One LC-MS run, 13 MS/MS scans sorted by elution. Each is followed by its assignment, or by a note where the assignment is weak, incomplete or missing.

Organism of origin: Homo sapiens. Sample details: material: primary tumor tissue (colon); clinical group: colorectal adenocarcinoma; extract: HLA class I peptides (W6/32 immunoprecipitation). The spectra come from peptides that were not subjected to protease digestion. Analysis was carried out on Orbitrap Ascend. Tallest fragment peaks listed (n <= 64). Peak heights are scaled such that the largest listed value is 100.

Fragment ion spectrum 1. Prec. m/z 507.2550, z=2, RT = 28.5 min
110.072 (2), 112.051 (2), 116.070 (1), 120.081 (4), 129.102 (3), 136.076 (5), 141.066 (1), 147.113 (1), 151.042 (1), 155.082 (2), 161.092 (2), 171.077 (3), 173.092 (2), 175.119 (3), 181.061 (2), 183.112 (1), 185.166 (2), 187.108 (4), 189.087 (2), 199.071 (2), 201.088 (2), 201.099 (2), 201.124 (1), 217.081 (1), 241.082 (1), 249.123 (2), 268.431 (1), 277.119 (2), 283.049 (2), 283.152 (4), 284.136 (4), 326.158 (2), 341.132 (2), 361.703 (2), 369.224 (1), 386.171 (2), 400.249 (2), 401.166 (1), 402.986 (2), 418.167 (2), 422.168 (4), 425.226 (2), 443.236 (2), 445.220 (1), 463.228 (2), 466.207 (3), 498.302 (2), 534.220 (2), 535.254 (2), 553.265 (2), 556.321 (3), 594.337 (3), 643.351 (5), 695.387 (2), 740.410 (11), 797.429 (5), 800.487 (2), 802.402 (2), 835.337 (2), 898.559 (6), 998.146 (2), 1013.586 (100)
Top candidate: unknown

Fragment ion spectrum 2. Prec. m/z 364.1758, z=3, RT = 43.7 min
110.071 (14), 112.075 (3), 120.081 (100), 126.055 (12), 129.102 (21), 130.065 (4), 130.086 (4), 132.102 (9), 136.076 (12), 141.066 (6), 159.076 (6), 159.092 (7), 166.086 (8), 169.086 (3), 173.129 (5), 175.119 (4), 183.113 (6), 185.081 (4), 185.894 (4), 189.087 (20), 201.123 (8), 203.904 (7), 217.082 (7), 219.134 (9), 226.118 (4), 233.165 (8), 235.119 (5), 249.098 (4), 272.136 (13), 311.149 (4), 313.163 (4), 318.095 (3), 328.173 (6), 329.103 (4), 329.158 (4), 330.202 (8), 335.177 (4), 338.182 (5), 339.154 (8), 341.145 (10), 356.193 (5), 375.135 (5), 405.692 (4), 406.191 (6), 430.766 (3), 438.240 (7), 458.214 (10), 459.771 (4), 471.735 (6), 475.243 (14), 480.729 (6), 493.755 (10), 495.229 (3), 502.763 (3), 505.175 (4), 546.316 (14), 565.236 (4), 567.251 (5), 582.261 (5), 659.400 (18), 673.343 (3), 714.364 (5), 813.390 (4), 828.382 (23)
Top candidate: not identified

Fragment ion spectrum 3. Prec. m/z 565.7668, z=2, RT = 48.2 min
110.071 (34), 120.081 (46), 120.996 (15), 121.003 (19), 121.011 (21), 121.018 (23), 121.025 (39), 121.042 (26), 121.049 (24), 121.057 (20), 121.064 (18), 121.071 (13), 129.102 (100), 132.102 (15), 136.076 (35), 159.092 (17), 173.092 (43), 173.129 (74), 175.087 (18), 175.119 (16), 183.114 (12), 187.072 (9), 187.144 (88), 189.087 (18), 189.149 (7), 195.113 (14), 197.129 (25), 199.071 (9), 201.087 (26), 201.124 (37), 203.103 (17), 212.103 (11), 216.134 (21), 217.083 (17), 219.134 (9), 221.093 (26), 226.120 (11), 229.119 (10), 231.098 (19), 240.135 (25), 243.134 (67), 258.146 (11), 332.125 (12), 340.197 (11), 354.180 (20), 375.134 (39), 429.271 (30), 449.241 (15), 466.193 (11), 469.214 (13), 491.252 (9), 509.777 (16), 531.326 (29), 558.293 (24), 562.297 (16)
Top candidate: no reliable match

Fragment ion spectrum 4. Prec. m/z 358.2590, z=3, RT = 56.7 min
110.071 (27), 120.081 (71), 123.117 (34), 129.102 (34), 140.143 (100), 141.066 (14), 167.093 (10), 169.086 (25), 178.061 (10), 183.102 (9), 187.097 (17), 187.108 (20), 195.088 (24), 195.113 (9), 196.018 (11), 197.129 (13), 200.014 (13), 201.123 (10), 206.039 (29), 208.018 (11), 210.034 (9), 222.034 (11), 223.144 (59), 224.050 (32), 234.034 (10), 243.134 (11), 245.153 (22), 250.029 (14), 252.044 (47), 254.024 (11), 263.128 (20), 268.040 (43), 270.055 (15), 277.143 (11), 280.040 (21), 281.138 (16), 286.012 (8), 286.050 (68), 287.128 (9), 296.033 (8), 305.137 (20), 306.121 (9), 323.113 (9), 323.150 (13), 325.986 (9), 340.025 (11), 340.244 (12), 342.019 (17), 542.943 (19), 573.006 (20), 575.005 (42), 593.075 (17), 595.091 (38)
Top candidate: unknown

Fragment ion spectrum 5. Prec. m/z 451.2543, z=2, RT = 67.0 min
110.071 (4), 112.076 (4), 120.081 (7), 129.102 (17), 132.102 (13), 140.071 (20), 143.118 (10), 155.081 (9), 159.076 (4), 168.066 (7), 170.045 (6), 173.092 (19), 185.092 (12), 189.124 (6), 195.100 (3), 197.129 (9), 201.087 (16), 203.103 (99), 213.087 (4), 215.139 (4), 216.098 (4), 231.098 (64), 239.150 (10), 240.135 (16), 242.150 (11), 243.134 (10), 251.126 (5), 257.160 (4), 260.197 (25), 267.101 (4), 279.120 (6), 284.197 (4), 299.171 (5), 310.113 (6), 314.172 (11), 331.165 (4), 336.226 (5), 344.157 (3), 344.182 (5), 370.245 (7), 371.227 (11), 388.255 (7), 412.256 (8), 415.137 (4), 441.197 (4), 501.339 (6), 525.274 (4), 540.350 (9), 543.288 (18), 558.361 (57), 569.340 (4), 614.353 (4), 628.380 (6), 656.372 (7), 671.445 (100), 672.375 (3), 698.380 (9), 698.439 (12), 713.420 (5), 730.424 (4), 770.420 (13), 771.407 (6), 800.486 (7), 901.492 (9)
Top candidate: unassigned

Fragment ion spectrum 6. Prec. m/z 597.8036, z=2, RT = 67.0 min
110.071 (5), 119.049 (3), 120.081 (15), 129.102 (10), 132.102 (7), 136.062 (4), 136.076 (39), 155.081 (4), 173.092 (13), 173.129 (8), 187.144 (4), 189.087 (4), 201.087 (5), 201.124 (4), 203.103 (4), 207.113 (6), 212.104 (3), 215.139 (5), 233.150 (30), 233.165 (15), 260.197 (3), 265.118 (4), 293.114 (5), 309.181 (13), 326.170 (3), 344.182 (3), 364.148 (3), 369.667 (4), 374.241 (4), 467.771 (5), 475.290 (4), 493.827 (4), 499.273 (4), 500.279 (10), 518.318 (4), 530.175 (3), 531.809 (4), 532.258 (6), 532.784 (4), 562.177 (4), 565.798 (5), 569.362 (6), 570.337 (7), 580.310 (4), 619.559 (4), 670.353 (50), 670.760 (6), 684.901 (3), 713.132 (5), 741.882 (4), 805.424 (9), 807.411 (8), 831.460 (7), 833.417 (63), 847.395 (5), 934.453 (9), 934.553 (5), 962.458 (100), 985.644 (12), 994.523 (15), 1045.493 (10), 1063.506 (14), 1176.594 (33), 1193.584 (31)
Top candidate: AEYENLTNKL [probable]; or REIAEAYETL [outside chance]
Different peptides fit this precursor.
PTMs: none; Chemical formula: C52H83N13O19; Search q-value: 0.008
Peak labels (top candidate): 132.102 (y(1)); 260.197 (y(2)); 374.241 (y(3)); 475.290 (y(4)); 831.460 (y(7)); 994.523 (y(8)); 201.087 (b(2)); 364.148 (b(3)); 1063.506 (b(9)); 532.258 (b(9)^2+); 1045.493 (b(9)-H2O); 173.092 (a(2)); 136.076 (immonium Y)

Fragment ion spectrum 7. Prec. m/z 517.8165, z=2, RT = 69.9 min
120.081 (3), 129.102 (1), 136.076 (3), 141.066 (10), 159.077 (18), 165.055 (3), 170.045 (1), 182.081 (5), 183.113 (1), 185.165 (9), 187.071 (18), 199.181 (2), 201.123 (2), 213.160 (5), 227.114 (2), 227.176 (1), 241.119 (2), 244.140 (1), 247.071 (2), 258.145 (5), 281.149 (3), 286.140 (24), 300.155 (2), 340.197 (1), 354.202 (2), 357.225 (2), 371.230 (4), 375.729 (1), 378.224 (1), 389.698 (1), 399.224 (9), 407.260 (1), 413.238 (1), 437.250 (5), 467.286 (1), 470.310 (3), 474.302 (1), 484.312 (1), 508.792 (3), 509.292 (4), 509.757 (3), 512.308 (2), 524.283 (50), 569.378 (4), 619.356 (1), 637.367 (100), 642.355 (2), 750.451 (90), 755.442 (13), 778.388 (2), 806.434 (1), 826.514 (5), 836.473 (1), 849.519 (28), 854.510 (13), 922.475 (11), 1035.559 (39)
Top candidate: no peptide assigned
Some peaks fit a peptide that may have been co-isolated: GEVLISRVY, 2+, precursor 518.30. Ions: 182.081 (y(1)); 187.071 (b(2)); 281.149 (y(2)); 286.140 (b(3)); 399.224 (b(4)); 437.250 (y(3)); 512.308 (b(5)); 524.283 (y(4)); 637.367 (y(5)); 750.451 (y(6)); 755.442 (b(7)); 849.519 (y(7)); 854.510 (b(8))

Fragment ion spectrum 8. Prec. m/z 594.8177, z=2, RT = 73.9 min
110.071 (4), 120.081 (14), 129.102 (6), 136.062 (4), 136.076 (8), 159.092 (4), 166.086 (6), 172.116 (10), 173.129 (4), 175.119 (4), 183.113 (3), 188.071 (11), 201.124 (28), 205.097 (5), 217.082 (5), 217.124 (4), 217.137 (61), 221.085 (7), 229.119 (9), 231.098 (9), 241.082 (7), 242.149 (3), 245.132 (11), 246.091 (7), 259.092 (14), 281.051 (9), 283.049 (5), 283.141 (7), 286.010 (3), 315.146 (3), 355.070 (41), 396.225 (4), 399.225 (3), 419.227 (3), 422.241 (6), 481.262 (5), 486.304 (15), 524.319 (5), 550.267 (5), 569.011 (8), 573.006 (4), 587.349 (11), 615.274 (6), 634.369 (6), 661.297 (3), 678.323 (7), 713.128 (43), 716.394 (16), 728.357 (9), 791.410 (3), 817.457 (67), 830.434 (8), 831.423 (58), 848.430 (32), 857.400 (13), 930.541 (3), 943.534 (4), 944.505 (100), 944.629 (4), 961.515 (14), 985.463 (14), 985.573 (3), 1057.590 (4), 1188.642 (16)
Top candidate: MIIDETPLTR [secure]
PTMs: none; Chemical formula: C51H89N13O17S; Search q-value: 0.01
Peak labels: 175.119 (y(1)); 486.304 (y(4)); 587.349 (y(5)); 716.394 (y(6)); 831.423 (y(7)); 944.505 (y(8)); 1057.590 (y(9)); 245.132 (b(2)); 217.137 (a(2))

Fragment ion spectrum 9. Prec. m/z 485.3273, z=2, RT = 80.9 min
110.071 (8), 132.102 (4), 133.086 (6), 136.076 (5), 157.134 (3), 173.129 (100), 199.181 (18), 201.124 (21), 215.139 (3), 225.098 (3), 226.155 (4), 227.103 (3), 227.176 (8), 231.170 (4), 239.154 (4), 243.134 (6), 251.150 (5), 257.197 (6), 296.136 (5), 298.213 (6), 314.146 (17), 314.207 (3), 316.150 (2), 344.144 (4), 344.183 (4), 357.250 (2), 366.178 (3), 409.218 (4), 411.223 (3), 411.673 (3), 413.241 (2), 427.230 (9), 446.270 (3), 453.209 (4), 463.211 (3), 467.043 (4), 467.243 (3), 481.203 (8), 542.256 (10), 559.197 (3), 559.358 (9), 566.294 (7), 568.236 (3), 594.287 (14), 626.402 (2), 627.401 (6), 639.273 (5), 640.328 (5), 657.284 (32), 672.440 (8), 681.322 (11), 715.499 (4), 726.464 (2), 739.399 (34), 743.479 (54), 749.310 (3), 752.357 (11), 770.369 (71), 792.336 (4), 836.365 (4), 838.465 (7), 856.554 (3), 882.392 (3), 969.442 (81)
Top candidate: LLALLSLRA [uncertain]; or IIALIVTAR [outside chance]; or LLAIWKLL [outside chance]
Different peptides fit this precursor.
Peak labels (top candidate): 446.270 (y(4)); 559.358 (y(5)); 672.440 (y(6)); 743.479 (y(7)); 856.554 (y(8)); 227.176 (b(2)); 298.213 (b(3)); 199.181 (a(2))

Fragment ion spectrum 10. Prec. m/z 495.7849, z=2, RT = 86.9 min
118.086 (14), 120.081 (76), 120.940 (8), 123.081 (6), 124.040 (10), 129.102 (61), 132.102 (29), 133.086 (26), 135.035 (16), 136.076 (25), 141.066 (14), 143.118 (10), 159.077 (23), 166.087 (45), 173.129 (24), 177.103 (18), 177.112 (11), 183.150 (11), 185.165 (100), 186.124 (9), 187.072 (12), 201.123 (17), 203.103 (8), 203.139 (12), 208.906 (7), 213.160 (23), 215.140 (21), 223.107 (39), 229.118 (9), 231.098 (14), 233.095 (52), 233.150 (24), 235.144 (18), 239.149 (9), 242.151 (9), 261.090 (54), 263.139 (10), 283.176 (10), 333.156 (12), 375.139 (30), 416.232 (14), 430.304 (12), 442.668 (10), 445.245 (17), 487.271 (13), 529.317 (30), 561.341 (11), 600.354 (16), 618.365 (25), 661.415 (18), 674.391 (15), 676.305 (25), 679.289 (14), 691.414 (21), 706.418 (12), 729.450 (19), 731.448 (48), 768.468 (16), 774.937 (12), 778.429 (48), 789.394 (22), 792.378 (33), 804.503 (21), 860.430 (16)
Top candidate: unidentified
Some peaks fit a peptide that may have been co-isolated: MEIGMKVAL, 2+, precursor 496.27. Ions: 132.102 (y(1)); 203.139 (y(2)); 261.090 (b(2)); 430.304 (y(4)); 561.341 (y(5)); 618.365 (y(6)); 731.448 (y(7)); 789.394 (b(7))

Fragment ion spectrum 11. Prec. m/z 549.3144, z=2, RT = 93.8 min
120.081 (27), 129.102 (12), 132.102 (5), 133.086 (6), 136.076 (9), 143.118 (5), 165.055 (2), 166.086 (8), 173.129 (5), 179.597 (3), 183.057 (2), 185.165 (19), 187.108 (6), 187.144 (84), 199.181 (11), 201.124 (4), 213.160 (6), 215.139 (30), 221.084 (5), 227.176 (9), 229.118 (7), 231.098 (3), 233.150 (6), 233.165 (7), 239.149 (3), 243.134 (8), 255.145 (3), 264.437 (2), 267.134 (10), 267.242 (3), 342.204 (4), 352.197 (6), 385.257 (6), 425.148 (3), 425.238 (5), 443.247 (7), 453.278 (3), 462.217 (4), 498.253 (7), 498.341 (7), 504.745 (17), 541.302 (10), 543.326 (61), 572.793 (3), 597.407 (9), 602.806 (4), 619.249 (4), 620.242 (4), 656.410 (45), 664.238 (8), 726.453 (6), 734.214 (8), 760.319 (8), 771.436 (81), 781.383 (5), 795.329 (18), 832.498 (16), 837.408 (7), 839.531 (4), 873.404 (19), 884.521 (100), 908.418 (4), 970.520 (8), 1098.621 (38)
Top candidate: EELEVLPRL [favoured]
Peak labels: 132.102 (y(1)); 385.257 (y(3)); 498.341 (y(4)); 597.407 (y(5)); 726.453 (y(6)); 839.531 (y(7)); 231.098 (a(2))
Looks chimeric with: TIIDLPGITR, 2+, precursor 549.83. Ions: 215.139 (b(2)); 443.247 (b(4)); 543.326 (y(5)); 656.410 (y(6)); 771.436 (y(7)); 884.521 (y(8))

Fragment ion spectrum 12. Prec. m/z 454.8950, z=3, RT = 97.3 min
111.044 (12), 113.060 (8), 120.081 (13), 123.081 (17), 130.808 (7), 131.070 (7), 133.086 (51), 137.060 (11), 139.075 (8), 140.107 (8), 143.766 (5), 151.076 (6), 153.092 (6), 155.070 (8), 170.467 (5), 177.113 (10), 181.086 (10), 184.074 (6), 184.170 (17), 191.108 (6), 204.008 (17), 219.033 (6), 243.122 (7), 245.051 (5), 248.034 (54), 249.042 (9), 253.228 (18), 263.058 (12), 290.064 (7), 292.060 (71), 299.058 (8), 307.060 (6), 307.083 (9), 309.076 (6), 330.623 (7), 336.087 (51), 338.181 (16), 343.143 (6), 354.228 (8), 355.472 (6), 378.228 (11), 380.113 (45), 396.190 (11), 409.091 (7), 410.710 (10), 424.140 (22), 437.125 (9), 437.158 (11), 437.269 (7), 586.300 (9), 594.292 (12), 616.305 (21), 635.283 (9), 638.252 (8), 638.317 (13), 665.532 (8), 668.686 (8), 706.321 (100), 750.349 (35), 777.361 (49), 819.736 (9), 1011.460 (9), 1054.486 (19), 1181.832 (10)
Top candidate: not identified

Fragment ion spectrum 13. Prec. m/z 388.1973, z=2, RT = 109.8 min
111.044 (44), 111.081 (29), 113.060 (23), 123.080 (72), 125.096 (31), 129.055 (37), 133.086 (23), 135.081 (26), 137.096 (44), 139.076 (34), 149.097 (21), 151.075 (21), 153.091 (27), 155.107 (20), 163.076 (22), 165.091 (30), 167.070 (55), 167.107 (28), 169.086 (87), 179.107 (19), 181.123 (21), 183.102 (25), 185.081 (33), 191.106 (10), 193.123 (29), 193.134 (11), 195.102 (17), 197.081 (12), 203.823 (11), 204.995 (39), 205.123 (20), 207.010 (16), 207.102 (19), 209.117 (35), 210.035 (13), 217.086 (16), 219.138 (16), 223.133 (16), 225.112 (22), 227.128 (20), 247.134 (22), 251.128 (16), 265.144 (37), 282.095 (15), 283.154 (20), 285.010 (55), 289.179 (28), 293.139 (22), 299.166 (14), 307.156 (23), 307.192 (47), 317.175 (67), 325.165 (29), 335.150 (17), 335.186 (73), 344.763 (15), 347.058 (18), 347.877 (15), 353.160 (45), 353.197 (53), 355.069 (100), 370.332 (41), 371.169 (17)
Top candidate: unidentified